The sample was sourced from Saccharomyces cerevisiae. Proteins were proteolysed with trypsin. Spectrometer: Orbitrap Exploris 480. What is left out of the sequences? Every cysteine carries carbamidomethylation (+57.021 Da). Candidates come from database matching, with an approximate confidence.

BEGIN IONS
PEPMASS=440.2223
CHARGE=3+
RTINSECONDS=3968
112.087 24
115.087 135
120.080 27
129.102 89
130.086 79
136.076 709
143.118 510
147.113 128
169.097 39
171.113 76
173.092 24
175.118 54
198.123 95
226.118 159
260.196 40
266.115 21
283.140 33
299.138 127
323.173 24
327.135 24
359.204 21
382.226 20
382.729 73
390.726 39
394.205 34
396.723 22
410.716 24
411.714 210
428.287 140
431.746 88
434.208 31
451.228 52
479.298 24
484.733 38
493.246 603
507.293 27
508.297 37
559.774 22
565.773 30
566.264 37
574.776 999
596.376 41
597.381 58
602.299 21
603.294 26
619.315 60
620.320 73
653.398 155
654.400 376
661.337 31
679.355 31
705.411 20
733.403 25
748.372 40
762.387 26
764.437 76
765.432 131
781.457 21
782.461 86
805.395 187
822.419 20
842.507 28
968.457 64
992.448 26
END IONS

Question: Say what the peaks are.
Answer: 175.118 y1 +R; 359.204 y3 +SP; 822.419 y7; 411.714 y7²⁺; 493.246 y8²⁺ +Y; 574.776 y9²⁺ +Y; 171.113 b2 +GL; 661.337 y5-NH3; 748.372 y6-NH3; 805.395 y7-NH3; 968.457 y8-NH3; 484.733 y8-NH3²⁺; 565.773 y9-H2O²⁺; 566.264 y9-NH3²⁺; 143.118 a2; 299.138 internal-YY-CO; 327.135 internal-YY; 112.087 imm(R-NH3); 136.076 imm(Y)

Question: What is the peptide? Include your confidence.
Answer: GLYYGSYRSPR
Confidence in the match: 0.99

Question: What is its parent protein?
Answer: Cytochrome b (COB, P00163), residues 100 to 110; it is shared, with other genes numbering 3.